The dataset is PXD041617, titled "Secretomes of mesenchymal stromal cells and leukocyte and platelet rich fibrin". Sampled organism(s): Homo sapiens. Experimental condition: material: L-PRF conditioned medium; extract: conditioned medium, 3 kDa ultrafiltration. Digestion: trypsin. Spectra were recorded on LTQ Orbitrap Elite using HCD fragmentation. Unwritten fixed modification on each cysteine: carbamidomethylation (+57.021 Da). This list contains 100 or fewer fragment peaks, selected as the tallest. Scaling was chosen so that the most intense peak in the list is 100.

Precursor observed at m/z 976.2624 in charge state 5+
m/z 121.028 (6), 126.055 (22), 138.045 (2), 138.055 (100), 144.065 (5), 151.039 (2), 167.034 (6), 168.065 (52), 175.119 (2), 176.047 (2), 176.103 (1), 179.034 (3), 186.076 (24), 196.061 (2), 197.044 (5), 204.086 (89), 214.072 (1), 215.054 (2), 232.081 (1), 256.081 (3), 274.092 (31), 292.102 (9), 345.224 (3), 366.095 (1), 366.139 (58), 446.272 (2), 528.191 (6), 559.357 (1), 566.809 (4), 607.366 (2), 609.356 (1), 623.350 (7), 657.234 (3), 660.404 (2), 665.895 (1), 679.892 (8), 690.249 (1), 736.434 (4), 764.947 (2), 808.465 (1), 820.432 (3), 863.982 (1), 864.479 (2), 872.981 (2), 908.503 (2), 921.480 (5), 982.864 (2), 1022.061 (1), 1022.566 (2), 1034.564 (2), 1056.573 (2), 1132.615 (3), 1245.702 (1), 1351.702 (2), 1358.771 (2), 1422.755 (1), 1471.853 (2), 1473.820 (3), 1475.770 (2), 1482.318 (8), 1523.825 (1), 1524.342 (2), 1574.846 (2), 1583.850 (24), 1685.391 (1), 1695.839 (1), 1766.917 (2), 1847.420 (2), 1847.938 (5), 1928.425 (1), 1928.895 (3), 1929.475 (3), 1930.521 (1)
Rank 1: LSLHRPALEDLLLGSEAN[+1913.6770]LTCTLTGLR - strong, 90%
Chemical formula: C201H338N42O94S
Error: +1.6 ppm
Backbone bonds with an ion: 17 of 26
Observed mass: 4876.276 Da
Order not fixed by the main ion series: L1-R5, P6-D10, G25-L26
Peak identities:
mz,ion
175.119,y1
345.224,y3
446.272,y4
559.357,y5
660.404,y6
820.432,y7
921.480,y8
1034.564,y9
607.366,b5
1132.615,b10
566.809,b10++
1245.702,b11
623.350,b11++
1358.771,b12
679.892,b12++
1471.853,b13
736.434,b13++
764.947,b14++
808.465,b15++
872.981,b16++
908.503,b17++
1022.061,b19++
863.982,b16-H2O++
864.479,b16-NH3++
138.055,oxonium HexNAc fragment
144.065,oxonium HexNAc fragment
168.065,oxonium HexNAc-2H2O
186.076,oxonium HexNAc-H2O
204.086,oxonium HexNAc
274.092,oxonium NeuAc-H2O
292.102,oxonium NeuAc
366.139,oxonium HexHexNAc
528.191,oxonium Hex2HexNAc
657.234,oxonium HexHexNAcNeuAc
1583.850,Y1++
1685.391,Y2++
1847.420,Y4++
1022.566,b19++ iso1